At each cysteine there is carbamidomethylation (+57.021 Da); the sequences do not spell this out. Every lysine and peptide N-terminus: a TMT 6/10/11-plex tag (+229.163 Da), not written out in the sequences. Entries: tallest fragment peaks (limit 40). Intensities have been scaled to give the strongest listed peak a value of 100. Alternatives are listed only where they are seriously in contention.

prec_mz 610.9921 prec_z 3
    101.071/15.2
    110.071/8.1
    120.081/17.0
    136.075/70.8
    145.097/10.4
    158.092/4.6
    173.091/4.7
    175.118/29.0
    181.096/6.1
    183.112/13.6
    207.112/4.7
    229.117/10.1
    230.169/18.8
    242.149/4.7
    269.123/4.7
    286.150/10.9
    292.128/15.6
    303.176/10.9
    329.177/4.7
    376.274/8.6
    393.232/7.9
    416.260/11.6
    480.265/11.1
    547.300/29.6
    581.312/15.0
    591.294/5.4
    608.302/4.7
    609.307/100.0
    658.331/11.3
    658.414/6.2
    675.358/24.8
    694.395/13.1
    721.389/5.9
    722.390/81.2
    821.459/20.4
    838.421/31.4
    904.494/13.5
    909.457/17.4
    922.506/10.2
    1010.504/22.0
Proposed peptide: YSELVTAYQMLQR (confidence 0.99)
Formula: C79[13C]4H132N19[15N]O24S | Precursor error: -0.2 ppm | Cleavages seen: 12 of 12 | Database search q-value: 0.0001 | Protein match: Golgin subfamily A member 4 (GOLGA4, Q13439) | Position in protein: 157-169 | Order not shown by the fragments: none
Explained peaks:
609.31	b3
722.39	b4
136.08	Imm-Y
838.42	y6
547.30	y4
175.12	y1
675.36	y5
1010.50	y8
821.46	b5
230.17	whole tag
909.46	y7
292.13	YQ internal
101.07	Imm-Q
581.31	a3
904.49	b6-H2O
694.40	a4
416.26	y3
658.33	y5-NH3
480.27	b2
303.18	y2
286.15	y2-NH3
145.10	TA-CO internal
922.51	b6
393.23	b1
591.29	b3-H2O
242.15	LQ internal
173.09	TA internal
158.09	y1-NH3

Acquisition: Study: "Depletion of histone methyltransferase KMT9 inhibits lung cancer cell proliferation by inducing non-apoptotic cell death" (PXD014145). The sample material stems from Homo sapiens. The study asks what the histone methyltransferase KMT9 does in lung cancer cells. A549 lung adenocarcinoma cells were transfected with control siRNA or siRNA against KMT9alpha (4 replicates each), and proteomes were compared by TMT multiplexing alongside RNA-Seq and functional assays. Experimental condition: strain: A549; material: cells; time: 3 days after transfection; medium: DMEM with 10% fetal calf serum; mixed conditions: siControl and siKMT9alpha knock-down, 4 replicates each. The sample was digested using trypsin. MS/MS on Q Exactive, fragmentation by HCD.